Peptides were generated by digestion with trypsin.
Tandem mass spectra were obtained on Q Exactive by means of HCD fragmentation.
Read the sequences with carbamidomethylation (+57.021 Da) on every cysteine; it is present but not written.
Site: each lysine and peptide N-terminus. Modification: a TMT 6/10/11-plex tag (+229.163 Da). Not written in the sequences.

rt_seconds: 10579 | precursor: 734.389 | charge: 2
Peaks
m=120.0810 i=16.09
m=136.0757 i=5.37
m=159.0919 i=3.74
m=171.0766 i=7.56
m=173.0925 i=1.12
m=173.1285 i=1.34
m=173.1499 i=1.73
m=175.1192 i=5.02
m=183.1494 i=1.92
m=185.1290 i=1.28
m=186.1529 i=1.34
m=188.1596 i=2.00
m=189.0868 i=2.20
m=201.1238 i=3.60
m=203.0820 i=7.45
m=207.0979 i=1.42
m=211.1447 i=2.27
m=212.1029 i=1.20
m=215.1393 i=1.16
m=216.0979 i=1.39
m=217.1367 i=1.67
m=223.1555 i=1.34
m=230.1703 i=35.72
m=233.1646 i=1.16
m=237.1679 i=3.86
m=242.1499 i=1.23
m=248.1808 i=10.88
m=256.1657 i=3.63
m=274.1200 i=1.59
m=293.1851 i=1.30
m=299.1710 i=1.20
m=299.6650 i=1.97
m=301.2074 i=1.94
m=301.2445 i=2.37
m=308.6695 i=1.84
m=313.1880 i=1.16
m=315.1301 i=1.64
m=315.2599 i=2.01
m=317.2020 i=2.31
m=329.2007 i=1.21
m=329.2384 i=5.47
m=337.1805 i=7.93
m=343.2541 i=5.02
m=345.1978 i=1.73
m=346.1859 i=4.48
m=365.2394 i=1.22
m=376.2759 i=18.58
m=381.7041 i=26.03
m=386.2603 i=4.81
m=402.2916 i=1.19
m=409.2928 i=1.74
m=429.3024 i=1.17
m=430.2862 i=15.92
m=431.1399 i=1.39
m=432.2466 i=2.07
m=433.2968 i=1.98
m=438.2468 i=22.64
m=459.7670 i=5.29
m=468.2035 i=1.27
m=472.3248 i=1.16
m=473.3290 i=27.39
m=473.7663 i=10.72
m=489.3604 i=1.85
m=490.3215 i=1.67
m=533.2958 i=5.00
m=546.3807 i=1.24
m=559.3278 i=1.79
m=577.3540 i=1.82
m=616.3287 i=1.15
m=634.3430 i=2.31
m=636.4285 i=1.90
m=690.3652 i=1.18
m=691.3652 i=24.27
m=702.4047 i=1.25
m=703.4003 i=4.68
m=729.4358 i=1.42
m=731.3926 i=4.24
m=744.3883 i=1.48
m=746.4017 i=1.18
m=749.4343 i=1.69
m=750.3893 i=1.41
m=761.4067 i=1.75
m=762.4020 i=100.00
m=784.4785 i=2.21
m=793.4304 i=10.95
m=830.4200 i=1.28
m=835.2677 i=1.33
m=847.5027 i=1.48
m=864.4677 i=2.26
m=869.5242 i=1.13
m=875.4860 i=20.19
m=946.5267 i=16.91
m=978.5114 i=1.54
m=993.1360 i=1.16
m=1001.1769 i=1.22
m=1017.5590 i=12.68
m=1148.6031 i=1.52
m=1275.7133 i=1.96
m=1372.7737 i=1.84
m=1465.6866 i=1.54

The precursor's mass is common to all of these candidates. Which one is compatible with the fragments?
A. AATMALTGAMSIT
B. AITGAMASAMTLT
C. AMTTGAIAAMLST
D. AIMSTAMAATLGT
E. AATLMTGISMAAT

The answer is C, AMTTGAIAAMLST. Per candidate, the matched b and y ions number 4 for A, 1 for B, 11 for C, 2 for D and 2 for E.

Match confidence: confident, 99%
Peaks accounted for:
189.0868,y2-H2O
207.0979,y2
230.1703,cleaved tag
242.1499,internal GAI
256.1657,internal AIA
274.1200,internal AAM
301.2074,b1
313.1880,internal GAIA
432.2466,b2
533.2958,b3
616.3287,b4-H2O
634.3430,b4
691.3652,b5
744.3883,b6-H2O
762.4020,b6
875.4860,b7
946.5267,b8
1017.5590,b9
1148.6031,b10